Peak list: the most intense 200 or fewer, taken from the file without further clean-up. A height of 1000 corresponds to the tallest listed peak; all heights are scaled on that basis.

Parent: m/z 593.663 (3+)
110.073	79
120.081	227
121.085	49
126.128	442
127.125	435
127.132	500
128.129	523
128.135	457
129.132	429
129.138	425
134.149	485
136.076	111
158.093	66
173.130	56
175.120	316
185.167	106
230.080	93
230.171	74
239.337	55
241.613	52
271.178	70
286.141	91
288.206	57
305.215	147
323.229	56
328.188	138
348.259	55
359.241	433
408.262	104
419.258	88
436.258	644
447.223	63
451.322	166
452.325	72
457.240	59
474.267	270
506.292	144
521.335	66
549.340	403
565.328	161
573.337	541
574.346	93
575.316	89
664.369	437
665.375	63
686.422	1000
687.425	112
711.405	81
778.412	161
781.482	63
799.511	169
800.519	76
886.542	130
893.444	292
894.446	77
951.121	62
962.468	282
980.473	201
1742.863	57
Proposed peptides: {"[TMTpro]-MLDNDSILVDAIR": "confident, 99%"}
PTMs: a TMTpro tag on the N-terminus
Chemical formula: C70[13C]7H132N18[15N]2O25S
Calculated mass: 1777.9569 Da
Intensity explained: 83%
Bonds covered: 12 of 12
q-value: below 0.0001
Source protein: CCR4-NOT transcription complex subunit 3 (Cnot3, Q8K0V4)
Order not fixed by the main ion series: none
Peaks accounted for:
175.120 → y1
288.206 → y2
359.241 → y3
474.267 → y4
573.337 → y5
686.422 → y6
799.511 → y7
886.542 → y8
436.258 → b1
549.340 → b2
664.369 → b3
778.412 → b4
893.444 → b5
980.473 → b6
158.093 → y1-NH3
271.178 → y2-NH3
457.240 → y4-NH3
962.468 → b6-H2O
408.262 → a1
230.080 → int(DN)
286.141 → int(VDA)
328.188 → int(LVD)
305.215 → cleaved tag
126.128 → reporter ion
127.125 → reporter ion
127.132 → reporter ion
128.129 → reporter ion
128.135 → reporter ion
129.132 → reporter ion
129.138 → reporter ion
134.149 → reporter ion
574.346 → y5 isotope
665.375 → b3 isotope
687.425 → y6 isotope
800.519 → y7 isotope
894.446 → b5 isotope

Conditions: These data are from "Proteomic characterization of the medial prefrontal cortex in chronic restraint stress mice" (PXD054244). This sample is of Mus musculus origin. Protease for the digest: trypsin. Which instrument? Orbitrap Fusion Lumos.